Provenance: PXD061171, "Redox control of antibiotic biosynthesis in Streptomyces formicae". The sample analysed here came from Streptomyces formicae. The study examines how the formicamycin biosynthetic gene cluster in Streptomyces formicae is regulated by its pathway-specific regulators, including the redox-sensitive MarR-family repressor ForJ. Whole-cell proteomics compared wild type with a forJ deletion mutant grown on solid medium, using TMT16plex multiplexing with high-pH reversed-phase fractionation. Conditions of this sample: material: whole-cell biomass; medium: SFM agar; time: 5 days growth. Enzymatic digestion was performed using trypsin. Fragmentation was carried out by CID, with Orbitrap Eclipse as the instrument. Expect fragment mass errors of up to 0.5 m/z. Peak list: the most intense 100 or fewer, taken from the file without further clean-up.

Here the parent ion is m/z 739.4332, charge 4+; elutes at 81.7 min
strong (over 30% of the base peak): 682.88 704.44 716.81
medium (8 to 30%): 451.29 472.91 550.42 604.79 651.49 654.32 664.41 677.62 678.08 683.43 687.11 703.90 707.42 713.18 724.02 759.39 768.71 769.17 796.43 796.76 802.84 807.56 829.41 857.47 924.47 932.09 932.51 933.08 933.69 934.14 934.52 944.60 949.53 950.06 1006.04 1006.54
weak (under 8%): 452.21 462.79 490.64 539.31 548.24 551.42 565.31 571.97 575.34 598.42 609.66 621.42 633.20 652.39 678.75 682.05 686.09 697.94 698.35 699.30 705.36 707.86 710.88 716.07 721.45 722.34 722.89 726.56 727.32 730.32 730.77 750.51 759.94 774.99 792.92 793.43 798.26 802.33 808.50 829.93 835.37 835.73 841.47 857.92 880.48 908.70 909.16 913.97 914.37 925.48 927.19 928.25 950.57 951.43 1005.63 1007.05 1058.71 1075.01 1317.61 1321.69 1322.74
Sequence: [TMTpro]-AAQYADIK[TMTpro]DELALHGVTVK[TMTpro]
ID confidence: very high
Source protein: Putative carboxypeptidase (KY5_7109, A0A291QKS6)
Position in protein: 369-387
Species: Streptomyces formicae
Measured neutral mass: 2953.704 Da
Cleavage: one end was not made by the enzyme
Stretches of unproven order: A1-Q3, Y4-D6, I7-D9, L11-A12
Ion assignments: {"651.49": "y3", "1006.04": "b13 2+", "807.56": "y5", "451.29": "y1", "949.53": "b12 2+", "472.91": "y6 2+", "924.47": "b6", "550.42": "y2", "944.60": "y6", "857.47": "b10 2+", "808.50": "y5 M+1", "750.51": "y4", "652.39": "y3 M+1", "452.21": "y1 M+1", "575.34": "b3", "551.42": "y2 M+1", "721.45": "b4-NH3", "686.09": "y10 2+", "621.42": "y9 2+", "925.48": "b6 M+1"}